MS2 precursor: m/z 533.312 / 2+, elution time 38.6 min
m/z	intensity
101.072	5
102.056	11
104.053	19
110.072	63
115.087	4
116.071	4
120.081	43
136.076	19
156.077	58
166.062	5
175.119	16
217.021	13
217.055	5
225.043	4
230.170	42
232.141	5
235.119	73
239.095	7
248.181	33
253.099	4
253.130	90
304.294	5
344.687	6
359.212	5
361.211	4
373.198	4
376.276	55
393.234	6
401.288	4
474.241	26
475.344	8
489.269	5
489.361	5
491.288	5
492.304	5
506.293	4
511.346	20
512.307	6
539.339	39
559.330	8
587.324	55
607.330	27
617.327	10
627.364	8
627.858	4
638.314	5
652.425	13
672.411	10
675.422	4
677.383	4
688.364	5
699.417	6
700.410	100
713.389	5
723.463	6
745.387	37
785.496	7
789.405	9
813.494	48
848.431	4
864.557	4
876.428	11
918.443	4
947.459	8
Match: [TMT6plex]-EDLIIPH
Posterior probability: 0.50
Not ruled out: [TMT6plex]-EDLILPH (prob. 0.50)
Observed mass: 1064.609 Da
Labelled peaks (top candidate): 700.410 (b4), 253.130 (y2), 235.119 (y2-H2O), 110.072 (H immonium), 156.077 (y1), 587.324 (b3), 813.494 (b5), 230.170 (cleaved tag), 474.241 (b2), 102.056 (E immonium), 672.411 (a4), 559.330 (a3), 785.496 (a5), 359.212 (b1)

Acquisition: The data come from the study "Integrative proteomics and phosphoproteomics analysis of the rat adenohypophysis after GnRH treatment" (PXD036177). The analysed material came from Rattus norvegicus. Sample conditions: material: adenohypophysis; multiplexed conditions: negative control and GnRH (gonadorelin) treated. Peptides were generated by digestion with trypsin. Tandem mass spectra were obtained on Q Exactive HF by means of HCD fragmentation.